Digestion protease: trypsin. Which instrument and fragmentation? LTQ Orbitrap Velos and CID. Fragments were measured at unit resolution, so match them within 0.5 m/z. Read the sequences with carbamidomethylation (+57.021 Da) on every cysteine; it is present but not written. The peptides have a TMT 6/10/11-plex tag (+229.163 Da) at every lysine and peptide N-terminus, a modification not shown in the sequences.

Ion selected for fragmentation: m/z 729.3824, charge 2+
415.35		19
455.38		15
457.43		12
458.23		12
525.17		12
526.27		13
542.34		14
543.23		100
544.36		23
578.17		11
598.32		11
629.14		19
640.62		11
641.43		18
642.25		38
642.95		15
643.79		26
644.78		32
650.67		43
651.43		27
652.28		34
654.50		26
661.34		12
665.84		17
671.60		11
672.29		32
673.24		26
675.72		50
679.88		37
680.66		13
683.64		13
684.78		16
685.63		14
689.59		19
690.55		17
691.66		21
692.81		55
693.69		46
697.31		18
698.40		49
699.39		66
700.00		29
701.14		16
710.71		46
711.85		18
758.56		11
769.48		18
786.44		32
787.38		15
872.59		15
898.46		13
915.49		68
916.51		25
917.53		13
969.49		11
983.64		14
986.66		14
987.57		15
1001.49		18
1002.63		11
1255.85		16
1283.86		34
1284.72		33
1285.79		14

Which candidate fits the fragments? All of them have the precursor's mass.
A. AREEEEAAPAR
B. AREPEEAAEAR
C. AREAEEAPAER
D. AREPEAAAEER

Answer: C
Ion matches (b and y): 5 for A, 7 for B, 13 for C and 7 for D.

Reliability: very strong, 99%
Peak annotations: 543.23 [y5], 672.29 [y6], 1001.49 [y9], 457.43 [b2], 786.44 [b5], 915.49 [b6], 986.66 [b7], 526.27 [y5-17], 769.48 [b5-17], 898.46 [b6-17], 969.49 [b7-17], 544.36 [y5 iso1], 787.38 [b5 iso1], 916.51 [b6 iso1], 1002.63 [y9 iso1]